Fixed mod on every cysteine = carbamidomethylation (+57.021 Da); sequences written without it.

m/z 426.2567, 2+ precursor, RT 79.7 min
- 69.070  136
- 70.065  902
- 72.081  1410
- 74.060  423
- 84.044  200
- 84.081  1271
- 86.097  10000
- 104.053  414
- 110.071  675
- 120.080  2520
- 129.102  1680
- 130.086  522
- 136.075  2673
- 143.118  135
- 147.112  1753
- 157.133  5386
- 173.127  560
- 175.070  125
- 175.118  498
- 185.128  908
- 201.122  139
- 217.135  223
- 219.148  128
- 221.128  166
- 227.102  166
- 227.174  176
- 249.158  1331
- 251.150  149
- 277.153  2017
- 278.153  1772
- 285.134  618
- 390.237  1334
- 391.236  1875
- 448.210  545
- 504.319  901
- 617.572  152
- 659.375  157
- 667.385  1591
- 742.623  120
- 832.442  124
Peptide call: ALYILMK, high
Chemical formula: C41H70N8O9S | Monoisotopic mass: 850.4986 Da | Precursor mass error: +0.2 ppm | Intensity explained: 78% | Cleavages seen: 5 of 6 | Precursor neutral mass: 850.499 Da | Order taken from the database: A1-L2
Marked peaks:
- 69.070  136 ?
- 70.065  902 ?
- 72.081  1410 ?
- 74.060  423 ?
- 84.044  200 ?
- 84.081  1271 immonium K-NH3
- 86.097  10000 immonium L/I
- 104.053  414 immonium M
- 110.071  675 ?
- 120.080  2520 ?
- 129.102  1680 y(1)-H2O
- 130.086  522 y(1)-NH3
- 136.075  2673 immonium Y
- 143.118  135 ?
- 147.112  1753 y(1)
- 157.133  5386 a(2)
- 173.127  560 ?
- 175.070  125 ?
- 175.118  498 ?
- 185.128  908 b(2)
- 201.122  139 ?
- 217.135  223 ?
- 219.148  128 ?
- 221.128  166 ?
- 227.102  166 ?
- 227.174  176 int. IL
- 249.158  1331 int. LY-CO
- 251.150  149 ?
- 277.153  2017 int. LY
- 278.153  1772 y(2)
- 285.134  618 ?
- 390.237  1334 int. LYI
- 391.236  1875 y(3)
- 448.210  545 ?
- 504.319  901 y(4)
- 617.572  152 ?
- 659.375  157 ?
- 667.385  1591 y(5)
- 742.623  120 ?
- 832.442  124 ?

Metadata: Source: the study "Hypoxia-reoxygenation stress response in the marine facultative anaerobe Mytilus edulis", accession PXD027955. The sample is from Mytilus edulis. Experimental condition: material: digestive gland mitochondria; extract: phosphoprotein enrichment; treatment: hypoxia-reoxygenation (10 min anoxia, 15 min reoxygenation). Enzyme used for proteolysis: trypsin. Instrument: Q Exactive.